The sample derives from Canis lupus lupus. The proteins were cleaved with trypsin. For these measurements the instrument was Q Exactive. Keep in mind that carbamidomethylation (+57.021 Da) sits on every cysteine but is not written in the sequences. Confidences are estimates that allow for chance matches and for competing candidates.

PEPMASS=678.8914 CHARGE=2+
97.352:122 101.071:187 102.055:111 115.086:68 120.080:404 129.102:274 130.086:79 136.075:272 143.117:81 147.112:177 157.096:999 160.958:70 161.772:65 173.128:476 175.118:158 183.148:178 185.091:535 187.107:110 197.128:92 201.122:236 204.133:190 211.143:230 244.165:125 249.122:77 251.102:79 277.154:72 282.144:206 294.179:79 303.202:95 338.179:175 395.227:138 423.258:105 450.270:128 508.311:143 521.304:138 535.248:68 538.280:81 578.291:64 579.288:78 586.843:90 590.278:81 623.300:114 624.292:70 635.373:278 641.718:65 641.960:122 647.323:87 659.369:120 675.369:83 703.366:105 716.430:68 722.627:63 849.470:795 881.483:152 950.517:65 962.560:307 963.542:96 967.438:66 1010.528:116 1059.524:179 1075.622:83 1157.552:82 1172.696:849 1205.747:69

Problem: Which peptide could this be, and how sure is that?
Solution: SPPILPTLDYLK
Certainty: 99%

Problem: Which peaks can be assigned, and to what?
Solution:
* 157.10 = a2
* 1172.70 = y10
* 849.47 = y7
* 185.09 = b2
* 635.37 = y11++
* 129.10 = y1-H2O
* 136.08 = Imm-Y
* 211.14 = int. PI
* 282.14 = b3
* 183.15 = int. PI-CO
* 147.11 = y1
* 508.31 = b5
* 395.23 = b4
* 703.37 = int. PTLDYL
* 423.26 = y3
* 586.84 = y10++
* 538.28 = y4
* 590.28 = int. PTLDY
* 130.09 = y1-NH3
* 277.15 = int. YL

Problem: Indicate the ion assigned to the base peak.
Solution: You are looking at a2 at m/z 157.096, which corresponds to the first 2 residues (SP), charge 1+, minus CO.

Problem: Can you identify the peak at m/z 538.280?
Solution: m/z: 538.280 | Ion: y4 | Description: the last 4 residues (DYLK), charge 1+